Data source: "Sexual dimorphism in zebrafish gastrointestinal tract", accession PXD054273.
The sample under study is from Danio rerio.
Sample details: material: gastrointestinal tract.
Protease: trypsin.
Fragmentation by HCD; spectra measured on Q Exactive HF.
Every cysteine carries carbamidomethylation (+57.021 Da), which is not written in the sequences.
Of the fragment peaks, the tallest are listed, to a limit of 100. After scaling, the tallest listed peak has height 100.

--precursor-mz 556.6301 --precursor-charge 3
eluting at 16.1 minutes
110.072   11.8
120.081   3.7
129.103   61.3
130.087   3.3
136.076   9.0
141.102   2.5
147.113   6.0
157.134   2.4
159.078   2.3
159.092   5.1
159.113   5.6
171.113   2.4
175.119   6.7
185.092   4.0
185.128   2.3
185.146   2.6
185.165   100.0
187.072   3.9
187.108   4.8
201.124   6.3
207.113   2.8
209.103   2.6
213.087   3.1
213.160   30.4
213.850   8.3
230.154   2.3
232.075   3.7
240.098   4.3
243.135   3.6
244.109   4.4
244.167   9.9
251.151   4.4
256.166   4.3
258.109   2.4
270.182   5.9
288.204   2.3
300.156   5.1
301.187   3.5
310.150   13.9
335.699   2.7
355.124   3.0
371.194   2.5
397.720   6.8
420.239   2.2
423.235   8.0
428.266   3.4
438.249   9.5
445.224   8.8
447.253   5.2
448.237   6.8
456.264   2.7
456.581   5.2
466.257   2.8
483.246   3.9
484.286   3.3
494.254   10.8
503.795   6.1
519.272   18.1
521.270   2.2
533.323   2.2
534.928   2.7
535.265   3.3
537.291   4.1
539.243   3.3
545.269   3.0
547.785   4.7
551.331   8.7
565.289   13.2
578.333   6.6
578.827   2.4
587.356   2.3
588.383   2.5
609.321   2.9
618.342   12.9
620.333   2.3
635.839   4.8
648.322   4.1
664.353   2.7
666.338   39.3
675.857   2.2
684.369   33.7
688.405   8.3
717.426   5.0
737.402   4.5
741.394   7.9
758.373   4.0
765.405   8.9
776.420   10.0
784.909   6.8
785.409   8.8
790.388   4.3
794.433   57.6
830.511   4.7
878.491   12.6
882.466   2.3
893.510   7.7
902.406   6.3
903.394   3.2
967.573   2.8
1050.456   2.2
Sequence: VSNPDSTHIEAKLTR
Estimated confidence: 90%
Modified residues: none; Chemical formula: C70H118N22O25; Calculated monoisotopic mass: 1666.8638 Da; Error: +2.8 ppm; Bonds covered: 10 of 14; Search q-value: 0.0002; Protein: Sucrase-isomaltase, intestinal (si, A0AC58HWA7); Taxon: Danio rerio; Order not shown by the fragments: S6-T7, A11-T14
Fragment annotation:
mz,ion
110.07,immonium H
159.11,a2
175.12,y1
187.11,b2
456.58,y12³⁺
484.29,y8²⁺
578.33,y10²⁺
588.38,y5
635.84,y11²⁺
675.86,y12-NH3²⁺
684.37,y12²⁺
717.43,y6
741.39,y13²⁺
784.91,y14²⁺
785.41,y14²⁺ 13C
830.51,y7
967.57,y8